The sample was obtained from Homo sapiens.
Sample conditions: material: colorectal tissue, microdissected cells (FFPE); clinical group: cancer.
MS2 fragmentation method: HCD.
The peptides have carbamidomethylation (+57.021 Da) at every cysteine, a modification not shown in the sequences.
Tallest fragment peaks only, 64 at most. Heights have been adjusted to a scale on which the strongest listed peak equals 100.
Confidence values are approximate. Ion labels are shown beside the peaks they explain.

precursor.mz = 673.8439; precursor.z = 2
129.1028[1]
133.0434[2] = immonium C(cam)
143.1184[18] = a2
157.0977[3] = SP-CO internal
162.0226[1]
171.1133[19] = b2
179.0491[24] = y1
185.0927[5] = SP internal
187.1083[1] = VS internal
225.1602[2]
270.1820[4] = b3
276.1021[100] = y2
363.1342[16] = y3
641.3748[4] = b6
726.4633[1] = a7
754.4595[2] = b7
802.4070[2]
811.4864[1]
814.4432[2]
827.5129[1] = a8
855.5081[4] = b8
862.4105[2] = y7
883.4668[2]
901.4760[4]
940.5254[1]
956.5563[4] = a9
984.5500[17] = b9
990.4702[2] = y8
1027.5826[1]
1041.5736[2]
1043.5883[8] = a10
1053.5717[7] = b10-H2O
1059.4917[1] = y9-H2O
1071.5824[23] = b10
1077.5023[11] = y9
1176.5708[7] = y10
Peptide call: AVVSQRLTESPC
ID confidence: secure, 99%
Molecular formula: C55H95N17O20S
Bond coverage: 10 of 11
Protein: Endoplasmin (HSP90B1, P14625)
Protein positions: 634-645
Species: Homo sapiens
Residues the ladder does not order: A1-V2